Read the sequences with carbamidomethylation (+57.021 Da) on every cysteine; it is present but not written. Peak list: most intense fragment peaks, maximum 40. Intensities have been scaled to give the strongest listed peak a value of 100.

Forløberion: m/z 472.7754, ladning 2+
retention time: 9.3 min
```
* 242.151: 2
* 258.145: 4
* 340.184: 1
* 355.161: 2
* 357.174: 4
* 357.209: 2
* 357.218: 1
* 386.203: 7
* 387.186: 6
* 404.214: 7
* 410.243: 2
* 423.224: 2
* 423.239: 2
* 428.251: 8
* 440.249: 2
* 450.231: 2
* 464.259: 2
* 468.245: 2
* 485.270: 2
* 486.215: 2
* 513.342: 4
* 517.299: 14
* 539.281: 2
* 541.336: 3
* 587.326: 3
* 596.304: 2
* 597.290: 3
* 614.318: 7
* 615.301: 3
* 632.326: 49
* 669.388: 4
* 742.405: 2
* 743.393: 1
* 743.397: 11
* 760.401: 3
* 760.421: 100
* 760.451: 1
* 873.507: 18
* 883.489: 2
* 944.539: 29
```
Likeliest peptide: AIKDIQEK
Assignment confidence: 99%
Calculated monoisotopic mass: 943.5338 Da | Species: Brucella abortus | Measured neutral mass: 943.536 Da | Order taken from the database: E7-K8
Identified fragments:
```
* 242.151: 2 "IQ internal"
* 258.145: 4 "y2-H2O"
* 340.184: 1 "?"
* 355.161: 2 "?"
* 357.174: 4 "?"
* 357.209: 2 "?"
* 357.218: 1 "?"
* 386.203: 7 "y3-H2O"
* 387.186: 6 "y3-NH3"
* 404.214: 7 "y3"
* 410.243: 2 "b4-H2O"
* 423.224: 2 "?"
* 423.239: 2 "?"
* 428.251: 8 "b4"
* 440.249: 2 "?"
* 450.231: 2 "?"
* 464.259: 2 "precursor-NH3^2"
* 468.245: 2 "?"
* 485.270: 2 "KDIQ internal"
* 486.215: 2 "?"
* 513.342: 4 "a5"
* 517.299: 14 "y4"
* 539.281: 2 "?"
* 541.336: 3 "b5"
* 587.326: 3 "?"
* 596.304: 2 "?"
* 597.290: 3 "?"
* 614.318: 7 "y5-H2O"
* 615.301: 3 "y5-NH3"
* 632.326: 49 "y5"
* 669.388: 4 "b6"
* 742.405: 2 "y6-H2O"
* 743.393: 1 "y6-NH3"
* 743.397: 11 "?"
* 760.401: 3 "?"
* 760.421: 100 "y6"
* 760.451: 1 "?"
* 873.507: 18 "y7"
* 883.489: 2 "?"
* 944.539: 29 "precursor"
```

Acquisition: Sample organism: Brucella abortus. The study characterises Mpc, a lipid transport complex with homology to the Mla and Pqi systems, in Brucella abortus, looking at its roles in envelope stress tolerance, macrophage survival and outer membrane vesicle lipid composition. This proteomics dataset is a Strep-tag pull-down of MpcA from a strain carrying chromosomal MpcA-StrepTag, used to identify its interaction partners. Recorded for this sample: material: cell lysate; extract: Strep-tag affinity pull-down of MpcA (MagStrep XT beads). The peptides come from proteins digested with trypsin. Instrument for these spectra: timsTOF Pro.